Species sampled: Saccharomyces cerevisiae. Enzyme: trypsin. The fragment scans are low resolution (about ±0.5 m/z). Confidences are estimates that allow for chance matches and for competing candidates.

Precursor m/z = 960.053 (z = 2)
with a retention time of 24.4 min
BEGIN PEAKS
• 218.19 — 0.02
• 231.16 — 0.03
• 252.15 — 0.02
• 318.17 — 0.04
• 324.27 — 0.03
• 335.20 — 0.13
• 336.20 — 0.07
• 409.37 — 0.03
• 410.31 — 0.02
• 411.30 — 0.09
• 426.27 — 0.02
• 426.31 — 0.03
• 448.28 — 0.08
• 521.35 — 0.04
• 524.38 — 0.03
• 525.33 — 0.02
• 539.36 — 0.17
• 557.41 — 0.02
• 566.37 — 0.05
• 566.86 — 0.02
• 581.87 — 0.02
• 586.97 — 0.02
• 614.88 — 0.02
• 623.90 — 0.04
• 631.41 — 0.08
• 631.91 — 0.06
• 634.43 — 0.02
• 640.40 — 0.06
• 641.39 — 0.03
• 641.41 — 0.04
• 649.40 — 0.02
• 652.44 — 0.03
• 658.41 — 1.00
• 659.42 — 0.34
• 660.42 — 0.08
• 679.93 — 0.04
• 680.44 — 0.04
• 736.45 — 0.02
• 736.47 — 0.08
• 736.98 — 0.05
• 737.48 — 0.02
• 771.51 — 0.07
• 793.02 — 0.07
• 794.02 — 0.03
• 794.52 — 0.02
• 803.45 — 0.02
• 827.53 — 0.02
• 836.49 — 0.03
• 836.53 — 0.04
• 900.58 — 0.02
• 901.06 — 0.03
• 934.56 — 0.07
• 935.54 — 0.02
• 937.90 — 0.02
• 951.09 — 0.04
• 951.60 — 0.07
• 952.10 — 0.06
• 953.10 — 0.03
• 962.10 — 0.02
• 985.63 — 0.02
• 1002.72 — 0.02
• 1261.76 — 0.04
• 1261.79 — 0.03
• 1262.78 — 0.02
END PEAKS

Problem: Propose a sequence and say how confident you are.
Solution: VNVIGGHSGITIIPLISQT - high

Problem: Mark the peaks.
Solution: {"y2-NH3": 231.16, "y3-NH3": 318.17, "y3": 335.20, "b4-NH3": 409.37, "b9(2+)": 411.30, "b4": 426.31, "y4": 448.28, "b13(2+)": 631.41, "y6-H2O": 640.40, "a7": 649.40, "y6": 658.41, "y6 13C": 659.42, "a8": 736.47, "y7": 771.51, "b9-H2O": 803.45, "b10": 934.56, "b10 13C": 935.54, "p-H2O(2+)": 951.09, "y9": 985.63, "b13": 1261.76}

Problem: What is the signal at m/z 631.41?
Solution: m/z 631.41 is identified as b13(2+), representing the first 13 residues (VNVIGGHSGITII), charge 2+.

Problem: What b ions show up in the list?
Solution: b4, b9, b10 and b13.

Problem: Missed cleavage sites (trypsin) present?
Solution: None were missed.

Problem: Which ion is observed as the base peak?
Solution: The ion at m/z 658.41 is y6, corresponding to the last 6 residues (PLISQT), charge 1+.